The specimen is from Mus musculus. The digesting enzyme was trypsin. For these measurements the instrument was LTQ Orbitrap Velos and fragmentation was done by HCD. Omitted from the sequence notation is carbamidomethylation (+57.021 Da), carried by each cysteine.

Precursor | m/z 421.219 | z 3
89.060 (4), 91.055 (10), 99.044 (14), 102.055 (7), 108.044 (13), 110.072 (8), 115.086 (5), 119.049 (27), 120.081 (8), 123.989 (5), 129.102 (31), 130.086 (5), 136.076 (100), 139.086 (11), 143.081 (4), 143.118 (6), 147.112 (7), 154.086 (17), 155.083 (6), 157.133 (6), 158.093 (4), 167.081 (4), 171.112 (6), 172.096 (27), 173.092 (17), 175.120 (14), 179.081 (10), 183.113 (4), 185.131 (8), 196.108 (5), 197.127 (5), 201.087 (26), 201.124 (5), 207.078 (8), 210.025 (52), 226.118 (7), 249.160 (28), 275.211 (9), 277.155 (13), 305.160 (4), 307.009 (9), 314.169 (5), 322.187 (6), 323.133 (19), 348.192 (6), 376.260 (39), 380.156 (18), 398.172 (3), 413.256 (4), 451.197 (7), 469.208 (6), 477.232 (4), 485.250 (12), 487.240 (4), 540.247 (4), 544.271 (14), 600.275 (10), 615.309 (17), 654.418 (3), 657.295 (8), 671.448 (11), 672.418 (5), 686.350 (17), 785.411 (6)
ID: YLAEVAAGDD(-18.01)KK - 45% or YLAEVAAGD(-18.01)DKK - 45%
The doubt is over which residue is modified.
Organism: Mus musculus
Peak identities (first sequence): 102.06 -> immonium E; 129.10 -> y1-18; 130.09 -> y1-17; 136.08 -> immonium Y; 147.11 -> y1; 249.16 -> a2; 275.21 -> y2; 277.16 -> b2; 314.17 -> int LAE; 348.19 -> b3; 477.23 -> b4; 544.27 -> y5; 615.31 -> y6; 686.35 -> y7; 785.41 -> y8